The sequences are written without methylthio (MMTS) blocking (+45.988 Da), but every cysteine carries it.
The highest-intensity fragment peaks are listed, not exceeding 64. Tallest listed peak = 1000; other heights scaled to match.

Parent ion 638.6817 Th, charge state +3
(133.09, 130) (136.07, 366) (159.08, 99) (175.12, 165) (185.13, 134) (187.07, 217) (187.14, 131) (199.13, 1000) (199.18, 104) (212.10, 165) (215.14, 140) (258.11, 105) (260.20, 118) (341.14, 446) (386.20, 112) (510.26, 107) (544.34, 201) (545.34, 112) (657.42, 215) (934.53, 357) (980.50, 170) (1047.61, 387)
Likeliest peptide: GEAGVPNEILNYLANVIK
Chance of being right: 90%
Alternative assignments: none found
Monoisotopic mass: 1913.0258 Da; Mass error: -1.3 ppm; Protein match: Myosin-4 (MYO4, P32492); Measured neutral mass: 1913.023 Da
What each peak is:
(133.09, 130)[unknown] (136.07, 366)[imm(Y)] (159.08, 99)[a2] (175.12, 165)[unknown] (185.13, 134)[int(LA)] (187.07, 217)[b2] (187.14, 131)[unknown] (199.13, 1000)[unknown] (199.18, 104)[unknown] (212.10, 165)[int(PN)] (215.14, 140)[unknown] (258.11, 105)[b3] (260.20, 118)[y2] (341.14, 446)[int(PNE)] (386.20, 112)[unknown] (510.26, 107)[unknown] (544.34, 201)[y5] (545.34, 112)[unknown] (657.42, 215)[y6] (934.53, 357)[y8] (980.50, 170)[b10] (1047.61, 387)[y9]

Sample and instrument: Species of origin: Saccharomyces cerevisiae. Experimental condition: material: whole cell lysate, affinity pulldown eluate; medium: YPD; time: mid-exponential phase. The protease used was trypsin. MS instrument: Q Exactive.